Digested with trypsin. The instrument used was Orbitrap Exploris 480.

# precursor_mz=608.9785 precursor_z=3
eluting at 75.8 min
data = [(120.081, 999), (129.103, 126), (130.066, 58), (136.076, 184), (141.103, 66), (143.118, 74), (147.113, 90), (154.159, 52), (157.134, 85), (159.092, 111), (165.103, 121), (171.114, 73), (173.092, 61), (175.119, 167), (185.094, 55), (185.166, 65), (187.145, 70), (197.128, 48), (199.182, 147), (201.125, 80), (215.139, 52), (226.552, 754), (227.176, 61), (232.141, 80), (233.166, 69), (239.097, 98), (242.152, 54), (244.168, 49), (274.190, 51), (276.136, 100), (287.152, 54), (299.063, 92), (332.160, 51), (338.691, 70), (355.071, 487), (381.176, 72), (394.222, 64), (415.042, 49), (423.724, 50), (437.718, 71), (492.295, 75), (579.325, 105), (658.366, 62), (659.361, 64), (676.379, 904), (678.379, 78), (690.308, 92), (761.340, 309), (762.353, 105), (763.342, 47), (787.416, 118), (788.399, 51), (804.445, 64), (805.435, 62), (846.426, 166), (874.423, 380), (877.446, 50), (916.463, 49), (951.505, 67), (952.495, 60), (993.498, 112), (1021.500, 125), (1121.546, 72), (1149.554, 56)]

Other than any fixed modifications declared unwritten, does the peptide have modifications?
Yes, the peptide bears carbamidomethylation on C3.

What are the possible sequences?
FRC[Carbamidomethyl]PEALFQPSFLGR
Estimated probability: 99%

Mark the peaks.
175.119  y1
232.141  y2
492.295  y4
579.325  y5
676.379  y6
338.691  y6^2
804.445  y7
951.505  y8
690.308  b5
761.340  b6
381.176  b6^2
874.423  b7
437.718  b7^2
1021.500  b8
1149.554  b9
658.366  y6-18
659.361  y6-17
787.416  y7-17
287.152  b2-17
788.399  b13-18^2
846.426  a7
993.498  a8
143.118  internal-LG-28
171.114  internal-LG
185.094  internal-PS
276.136  internal-FQ
332.160  internal-PSF
120.081  F immonium

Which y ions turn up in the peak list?
y1, y2, y4, y5, y6, y7 and y8.

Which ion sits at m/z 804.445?
You are looking at y7 at m/z 804.445, which corresponds to the last 7 residues (QPSFLGR), charge 1+.

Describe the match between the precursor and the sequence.
Against the calculated m/z of 608.9786, the error is -0.2 ppm.